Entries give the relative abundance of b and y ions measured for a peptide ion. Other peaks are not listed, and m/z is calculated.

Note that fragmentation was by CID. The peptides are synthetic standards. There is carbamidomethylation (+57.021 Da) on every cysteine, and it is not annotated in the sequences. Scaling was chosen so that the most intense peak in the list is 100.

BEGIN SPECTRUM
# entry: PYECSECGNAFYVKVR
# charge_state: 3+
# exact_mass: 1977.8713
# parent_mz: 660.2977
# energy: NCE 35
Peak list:
795.3636 | 100% (y13(2+))
941.4166 | 87% (y15(2+))
811.4825 | 42% (y6)
715.3483 | 40% (y12(2+))
501.3507 | 33% (y4)
607.3110 | 32% (y10(2+))
261.1234 | 19% (b2)
390.1660 | 18% (b3)
402.2823 | 16% (y3)
550.1966 | 15% (b4)
882.5196 | 14% (y7)
766.2712 | 14% (b6)
664.4141 | 14% (y5)
406.2449 | 14% (y6(2+))
1168.4034 | 13% (b10)
527.2957 | 11% (y9(2+))
332.7107 | 10% (y5(2+))
274.1874 | 8% (y2)
441.7634 | 8% (y7(2+))
637.2286 | 7% (b5)
926.3019 | 7% (b7)
671.8323 | 6% (y11(2+))
1053.5840 | 6% (y9)
1097.3663 | 5% (b9)
983.3234 | 4% (b8)
498.7849 | 4% (y8(2+))
1315.4718 | 4% (b11)
996.5625 | 3% (y8)
1213.6146 | 2% (y10)
902.8871 | 2% (b15(2+))
1577.6035 | 1% (b13)
853.3529 | 1% (b14(2+))
1478.5352 | 1% (b12)
251.1790 | 1% (y4(2+))
1429.6892 | 1% (y12)
1705.6985 | 1% (b14)
1342.6572 | 1% (y11)
END SPECTRUM

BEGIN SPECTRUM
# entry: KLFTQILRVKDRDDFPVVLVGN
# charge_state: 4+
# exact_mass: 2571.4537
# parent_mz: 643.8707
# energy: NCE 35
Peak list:
762.1107 | 100% (b19(3+))
795.1335 | 80% (b20(3+))
814.1407 | 75% (b21(3+))
1086.1204 | 20% (b18(2+))
1142.6625 | 20% (b19(2+))
1036.5862 | 6% (b17(2+))
786.9227 | 4% (y14(2+))
864.9732 | 3% (y15(2+))
864.9914 | 3% (b14(2+))
501.3031 | 2% (y5)
938.5256 | 1% (b15(2+))
844.4927 | 1% (y8)
844.5291 | 1% (b7)
615.8275 | 1% (y11(2+))
749.9645 | 1% (b12(2+))
697.4243 | 1% (y7)
807.4779 | 1% (b13(2+))
614.4005 | 1% (b10(2+))
731.4450 | 1% (b6)
626.0195 | 1% (b15(3+))
671.9139 | 1% (b11(2+))
576.9846 | 1% (y15(3+))
576.9967 | 1% (b14(3+))
550.3530 | 1% (b9(2+))
737.3884 | 1% (y13(2+))
921.5153 | 1% (y16(2+))
490.3024 | 1% (b4)
289.1506 | 1% (y3)
409.9360 | 1% (b10(3+))
695.0601 | 1% (y18(3+))
987.0520 | 1% (b16(2+))
959.5197 | 1% (y9)
524.9509 | 1% (y14(3+))
538.6544 | 1% (b13(3+))
500.3121 | 1% (b12(3+))
1000.6302 | 1% (b8)
978.0573 | 1% (y17(2+))
1092.6104 | 1% (y19(2+))
245.6548 | 1% (b4(2+))
1099.6986 | 1% (b9)
422.7682 | 1% (b7(2+))
366.2262 | 1% (b6(2+))
334.2149 | 1% (b8(3+))
1166.1447 | 1% (y20(2+))
1342.8206 | 1% (b11)
309.6841 | 1% (b5(2+))
190.0822 | 1% (y2)
1192.1967 | 1% (b20(2+))
1227.7936 | 1% (b10)
1498.9216 | 1% (b12)
1728.9391 | 1% (y15)
1728.9756 | 1% (b14)
1220.7074 | 1% (b21(2+))
1222.6866 | 1% (y21(2+))
1230.6477 | 1% (y11)
1345.6747 | 1% (y12)
END SPECTRUM

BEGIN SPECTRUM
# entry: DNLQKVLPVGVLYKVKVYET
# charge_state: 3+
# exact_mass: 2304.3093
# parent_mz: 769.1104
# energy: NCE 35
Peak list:
1029.5615 | 100% (y8)
918.0557 | 56% (y16(2+))
747.9319 | 49% (y13(2+))
738.4033 | 45% (y6)
811.4672 | 43% (b7)
947.5798 | 39% (b17(2+))
1064.6099 | 35% (b10)
804.4740 | 34% (y14(2+))
698.3832 | 34% (b6)
898.0457 | 34% (b16(2+))
639.3348 | 33% (y5)
1163.6783 | 31% (b11)
582.3428 | 30% (b11(2+))
866.4982 | 28% (y7)
854.0082 | 25% (y15(2+))
638.8848 | 24% (b12(2+))
982.0850 | 24% (y17(2+))
833.9982 | 22% (b15(2+))
1093.6328 | 20% (b19(2+))
720.4165 | 20% (b13(2+))
1142.6456 | 17% (y9)
343.1612 | 15% (b3)
532.8086 | 14% (b10(2+))
1007.5884 | 13% (b9)
699.4056 | 13% (y12(2+))
571.8264 | 13% (y9(2+))
621.3607 | 10% (y10(2+))
471.2198 | 9% (b4)
515.2844 | 9% (y8(2+))
230.0771 | 9% (b2)
1276.7623 | 9% (b12)
412.1714 | 8% (y3)
1038.6270 | 8% (y18(2+))
908.5200 | 8% (b8)
599.3148 | 8% (b5)
504.2979 | 6% (b9(2+))
511.2399 | 6% (y4)
1298.7355 | 5% (y11)
249.1081 | 4% (y2)
1439.8257 | 4% (b13)
784.4639 | 4% (b14(2+))
1494.8567 | 3% (y13)
1241.7140 | 3% (y10)
1095.6484 | 2% (y19(2+))
300.1610 | 2% (b5(2+))
406.2372 | 2% (b7(2+))
320.1711 | 2% (y5(2+))
1397.8038 | 1% (y12)
1707.0092 | 1% (y15)
1607.9407 | 1% (y14)
END SPECTRUM

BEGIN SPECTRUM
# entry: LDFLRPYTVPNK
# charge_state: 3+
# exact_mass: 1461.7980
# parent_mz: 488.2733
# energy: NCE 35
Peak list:
617.8508 | 100% (y10(2+))
675.3643 | 25% (y11(2+))
544.3166 | 16% (y9(2+))
229.1183 | 11% (b2)
229.1421 | 11% (y4(2+))
358.2085 | 4% (y3)
409.7240 | 4% (y7(2+))
323.1896 | 2% (b5(2+))
376.1867 | 2% (b3)
645.3719 | 2% (b5)
553.3057 | 2% (b9(2+))
818.4407 | 1% (y7)
558.3246 | 1% (y5)
453.2476 | 1% (b7(2+))
457.2769 | 1% (y4)
503.7715 | 1% (b8(2+))
721.3879 | 1% (y6)
261.1557 | 1% (y2)
487.7745 | 1% (y8(2+))
1006.5356 | 1% (b8)
371.7159 | 1% (b6(2+))
658.8535 | 1% (b11(2+))
1105.6040 | 1% (b9)
279.6659 | 1% (y5(2+))
974.5418 | 1% (y8)
905.4880 | 1% (b7)
179.6079 | 1% (y3(2+))
147.1128 | 1% (y1)
742.4246 | 1% (b6)
1087.6259 | 1% (y9)
361.1976 | 1% (y6(2+))
END SPECTRUM

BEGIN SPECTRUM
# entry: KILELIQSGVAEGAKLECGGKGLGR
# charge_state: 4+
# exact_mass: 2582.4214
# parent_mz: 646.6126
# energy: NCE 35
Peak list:
751.8908 | 100% (y15(2+))
781.4214 | 90% (y23(3+))
873.4518 | 75% (y18(2+))
937.4811 | 44% (y19(2+))
716.3723 | 43% (y14(2+))
625.3231 | 33% (y19(3+))
829.9358 | 33% (y17(2+))
743.7267 | 29% (y22(3+))
700.7125 | 28% (y21(3+))
582.6370 | 25% (y18(3+))
501.5963 | 24% (y15(3+))
994.0231 | 23% (y20(2+))
402.2459 | 23% (y4)
402.7109 | 23% (y8(2+))
597.3970 | 22% (b5)
801.4250 | 21% (y16(2+))
710.4811 | 21% (b6)
623.3403 | 18% (y12(2+))
587.8217 | 18% (y11(2+))
890.5144 | 17% (b17(2+))
553.6263 | 17% (y17(3+))
1050.5652 | 16% (y21(2+))
651.8510 | 16% (y13(2+))
434.9031 | 15% (y13(3+))
982.5931 | 15% (b9)
804.4145 | 12% (y8)
523.7742 | 11% (y10(2+))
769.4510 | 11% (b15(2+))
1081.6616 | 10% (b10)
534.6191 | 10% (y16(3+))
484.3130 | 9% (b4)
663.0178 | 9% (y20(3+))
1115.0864 | 9% (y22(2+))
933.4571 | 8% (y9)
477.9173 | 8% (y14(3+))
825.9931 | 8% (b16(2+))
838.5397 | 8% (b7)
784.7700 | 8% (b23(3+))
1046.5411 | 7% (y10)
705.4036 | 7% (b14(2+))
925.5717 | 6% (b8)
467.2322 | 6% (y9(2+))
666.3627 | 6% (b19(3+))
242.1863 | 6% (b2)
587.3624 | 6% (y6)
355.2704 | 5% (b3)
530.3409 | 5% (y5)
550.9978 | 5% (b16(3+))
685.3699 | 5% (b20(3+))
513.3031 | 5% (b15(3+))
215.4661 | 4% (y7(3+))
415.8959 | 4% (y12(3+))
541.3344 | 4% (b10(2+))
803.7772 | 3% (b24(3+))
322.6956 | 3% (y7(2+))
463.2895 | 2% (b8(2+))
392.2169 | 2% (y11(3+))
1152.6987 | 2% (b11)
232.1404 | 2% (y2)
970.5297 | 2% (b18(2+))
1027.5511 | 1% (b20(2+))
294.1848 | 1% (y6(2+))
345.2245 | 1% (y3)
1281.7413 | 1% (b12)
1409.7998 | 1% (b14)
1171.6284 | 1% (y23(2+))
349.5186 | 1% (y10(3+))
268.8097 | 1% (y8(3+))
1302.6947 | 1% (y13)
299.2021 | 1% (b5(2+))
999.0404 | 1% (b19(2+))
1091.5986 | 1% (b21(2+))
1174.6361 | 1% (y11)
1245.6732 | 1% (y12)
201.6266 | 1% (y4(2+))
196.4590 | 1% (y6(3+))
1338.7627 | 1% (b13)
1502.7744 | 1% (y15)
1431.7373 | 1% (y14)
END SPECTRUM

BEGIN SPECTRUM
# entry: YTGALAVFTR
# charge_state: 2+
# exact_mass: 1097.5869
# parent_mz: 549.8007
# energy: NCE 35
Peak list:
593.3406 | 100% (y5)
834.4832 | 87% (y8)
706.4246 | 72% (y6)
522.3035 | 64% (y4)
423.2350 | 56% (y3)
506.2609 | 40% (b5)
393.1768 | 28% (b4)
265.1183 | 26% (b2)
777.4617 | 24% (y7)
676.3665 | 21% (b7)
577.2980 | 16% (b6)
389.2345 | 14% (y7(2+))
276.1666 | 11% (y2)
935.5309 | 8% (y9)
823.4349 | 6% (b8)
468.2691 | 6% (y9(2+))
322.1397 | 5% (b3)
175.1190 | 5% (y1)
924.4825 | 4% (b9)
417.7452 | 3% (y8(2+))
353.7159 | 1% (y6(2+))
297.1739 | 1% (y5(2+))
END SPECTRUM

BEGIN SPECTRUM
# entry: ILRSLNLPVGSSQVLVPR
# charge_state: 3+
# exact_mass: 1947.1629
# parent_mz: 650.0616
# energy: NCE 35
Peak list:
789.4723 | 100% (b15(2+))
839.0065 | 88% (b16(2+))
371.2401 | 64% (y3)
272.1717 | 32% (y2)
732.9303 | 29% (b14(2+))
484.3242 | 21% (y4)
569.8326 | 21% (y11(2+))
810.5196 | 14% (b7)
583.3926 | 12% (y5)
683.3961 | 10% (y13(2+))
619.3668 | 9% (b12(2+))
503.8240 | 9% (b9(2+))
942.5367 | 8% (y9)
711.4512 | 7% (y6)
532.3348 | 6% (b10(2+))
626.3746 | 6% (y12(2+))
697.4355 | 5% (b6)
798.4832 | 4% (y7)
454.2898 | 4% (b8(2+))
885.5153 | 4% (y8)
783.4541 | 3% (y15(2+))
383.2765 | 3% (b3)
1006.6407 | 3% (b9)
887.5329 | 2% (b17(2+))
1041.6051 | 2% (y10)
907.5724 | 2% (b8)
1150.6942 | 2% (b11)
521.3062 | 2% (y10(2+))
356.2292 | 2% (y6(2+))
1138.6578 | 2% (y11)
443.2613 | 2% (y8(2+))
227.1754 | 1% (b2)
399.7452 | 1% (y7(2+))
405.7634 | 1% (b7(2+))
1063.6622 | 1% (b10)
1237.7263 | 1% (b12)
349.2214 | 1% (b6(2+))
292.2000 | 1% (y5(2+))
470.3085 | 1% (b4)
739.9381 | 1% (y14(2+))
1365.7849 | 1% (y13)
1251.7419 | 1% (y12)
186.1237 | 1% (y3(2+))
192.1419 | 1% (b3(2+))
END SPECTRUM

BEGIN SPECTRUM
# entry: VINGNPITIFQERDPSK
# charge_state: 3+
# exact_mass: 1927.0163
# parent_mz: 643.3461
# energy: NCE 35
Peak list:
859.4268 | 100% (y7)
858.4392 | 93% (y15(2+))
610.8171 | 12% (y10(2+))
715.8856 | 11% (y12(2+))
801.4177 | 10% (y14(2+))
914.9813 | 7% (y16(2+))
772.9070 | 5% (y13(2+))
213.1598 | 4% (b2)
799.4203 | 4% (b14(2+))
331.1976 | 2% (y3)
498.2671 | 2% (b5)
595.3198 | 2% (b6)
891.4626 | 2% (b16(2+))
327.2027 | 2% (b3)
602.3256 | 1% (y5)
809.4516 | 1% (b8)
708.4039 | 1% (b7)
731.3682 | 1% (y6)
384.2242 | 1% (b4)
667.3591 | 1% (y11(2+))
847.9467 | 1% (b15(2+))
560.2933 | 1% (y9(2+))
446.2245 | 1% (y4)
922.5356 | 1% (b9)
234.1448 | 1% (y2)
430.2170 | 1% (y7(2+))
366.1878 | 1% (y6(2+))
1197.6626 | 1% (b11)
1006.4952 | 1% (y8)
301.6665 | 1% (y5(2+))
1119.5793 | 1% (y9)
1326.7052 | 1% (b12)
1430.7638 | 1% (y12)
1220.6270 | 1% (y10)
END SPECTRUM

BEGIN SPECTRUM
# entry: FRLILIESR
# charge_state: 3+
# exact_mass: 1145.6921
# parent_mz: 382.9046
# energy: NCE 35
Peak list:
252.6425 | 100% (y4(2+))
391.1936 | 58% (y3)
322.2181 | 42% (b5(2+))
504.2776 | 35% (y4)
643.4290 | 30% (b5)
530.3449 | 30% (b4)
309.1845 | 24% (y5(2+))
175.1190 | 21% (y1)
262.1510 | 17% (y2)
486.7975 | 15% (b8(2+))
443.2815 | 12% (b7(2+))
417.2609 | 9% (b3)
304.1768 | 5% (b2)
617.3617 | 5% (y5)
500.3191 | 3% (y8(2+))
209.1341 | 2% (b3(2+))
196.1004 | 2% (y3(2+))
756.5131 | 2% (b6)
730.4457 | 1% (y6)
152.5920 | 1% (b2(2+))
843.5298 | 1% (y7)
END SPECTRUM